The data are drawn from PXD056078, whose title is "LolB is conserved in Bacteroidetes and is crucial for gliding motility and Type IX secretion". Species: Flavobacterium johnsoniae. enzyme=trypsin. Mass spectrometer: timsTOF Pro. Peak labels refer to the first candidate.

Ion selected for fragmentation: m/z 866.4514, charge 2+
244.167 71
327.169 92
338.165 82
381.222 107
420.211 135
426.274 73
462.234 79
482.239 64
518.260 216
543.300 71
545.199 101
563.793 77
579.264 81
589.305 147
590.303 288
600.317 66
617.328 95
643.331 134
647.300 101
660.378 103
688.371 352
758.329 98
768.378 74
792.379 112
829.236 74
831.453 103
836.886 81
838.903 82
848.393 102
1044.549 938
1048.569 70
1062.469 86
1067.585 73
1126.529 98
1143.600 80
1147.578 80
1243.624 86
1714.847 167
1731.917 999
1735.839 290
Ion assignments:
b4 327.169
y10-NH3^2 563.793
b6 589.305
a7 660.378
b7 688.371
y9 1044.549
y10 1143.600
precursor 1731.917
Best candidate: APSAYVVPVSINNSWK
Confidence: low